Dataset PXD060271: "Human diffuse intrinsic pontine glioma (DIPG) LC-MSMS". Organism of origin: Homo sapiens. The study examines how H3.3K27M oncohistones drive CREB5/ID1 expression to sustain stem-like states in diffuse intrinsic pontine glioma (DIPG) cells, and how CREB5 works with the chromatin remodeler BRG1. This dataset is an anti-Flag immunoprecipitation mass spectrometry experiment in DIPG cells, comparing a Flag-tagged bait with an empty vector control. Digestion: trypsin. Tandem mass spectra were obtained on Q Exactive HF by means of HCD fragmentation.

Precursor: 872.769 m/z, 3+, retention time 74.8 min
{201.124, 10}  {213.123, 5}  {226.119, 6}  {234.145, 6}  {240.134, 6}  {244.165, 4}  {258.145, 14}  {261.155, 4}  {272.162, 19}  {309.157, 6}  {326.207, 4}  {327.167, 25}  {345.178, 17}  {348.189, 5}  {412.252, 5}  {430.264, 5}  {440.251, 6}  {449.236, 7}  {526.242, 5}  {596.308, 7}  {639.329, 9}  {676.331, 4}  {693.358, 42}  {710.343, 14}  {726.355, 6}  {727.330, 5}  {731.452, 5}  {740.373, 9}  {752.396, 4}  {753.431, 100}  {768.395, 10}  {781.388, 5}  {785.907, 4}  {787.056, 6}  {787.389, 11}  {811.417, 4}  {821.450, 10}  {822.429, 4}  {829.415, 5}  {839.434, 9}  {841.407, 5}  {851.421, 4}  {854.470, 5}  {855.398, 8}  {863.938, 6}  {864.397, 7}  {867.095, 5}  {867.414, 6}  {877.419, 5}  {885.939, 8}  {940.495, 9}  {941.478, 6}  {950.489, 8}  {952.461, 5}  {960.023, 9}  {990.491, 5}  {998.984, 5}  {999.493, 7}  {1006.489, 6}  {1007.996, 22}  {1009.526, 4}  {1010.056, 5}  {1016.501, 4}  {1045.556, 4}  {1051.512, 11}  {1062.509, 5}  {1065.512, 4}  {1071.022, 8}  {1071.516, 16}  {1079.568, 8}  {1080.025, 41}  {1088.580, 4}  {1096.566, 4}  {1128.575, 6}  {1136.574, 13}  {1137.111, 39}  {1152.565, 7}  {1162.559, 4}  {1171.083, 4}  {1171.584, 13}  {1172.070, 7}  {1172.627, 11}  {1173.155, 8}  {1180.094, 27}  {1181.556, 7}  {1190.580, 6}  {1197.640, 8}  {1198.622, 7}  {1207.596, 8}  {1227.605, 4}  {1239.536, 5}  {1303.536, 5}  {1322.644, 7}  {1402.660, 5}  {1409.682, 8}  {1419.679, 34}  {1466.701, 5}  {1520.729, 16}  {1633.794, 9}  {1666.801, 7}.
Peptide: SGISLGSPFHLTPDQEEKPFTSNK [99%]
Mods: none
Chemical formula: C116H178N30O39
Calculated mass: 2615.2867 Da
Backbone bonds with an ion: 18 of 23
From protein: Adenomatous polyposis coli protein (APC, P25054)
Location: 2140-2163
Species: Homo sapiens
Observed mass: 2615.285 Da
Ions assigned:
- 201.124: int IS
- 240.134: b3-H2O
- 258.145: b3
- 261.155: y2
- 327.167: b4-H2O
- 345.178: b4
- 348.189: y3
- 440.251: b5-H2O
- 449.236: y4
- 596.308: y5
- 676.331: y6-NH3
- 693.358: y6
- 710.343: y12++
- 727.330: int PDQEEK
- 787.056: y21+++
- 787.389: y21+++ isotope
- 821.450: y7
- 867.095: precursor-NH3+++
- 877.419: y15-NH3++
- 885.939: y15++
- 950.489: y8
- 998.984: y17-H2O++
- 999.493: y17-NH3++
- 1007.996: y17++
- 1051.512: y18++
- 1062.509: y9-NH3
- 1071.022: y19-H2O++
- 1071.516: y19-NH3++
- 1080.025: y19++
- 1096.566: b11
- 1136.574: y20++
- 1171.083: y21-H2O++
- 1171.584: y21-NH3++
- 1180.094: y21++
- 1190.580: y10-NH3
- 1197.640: b12
- 1207.596: y10
- 1227.605: y22-H2O++
- 1322.644: y11
- 1402.660: y12-NH3
- 1409.682: b14
- 1419.679: y12
- 1520.729: y13
- 1633.794: y14
- 1666.801: b16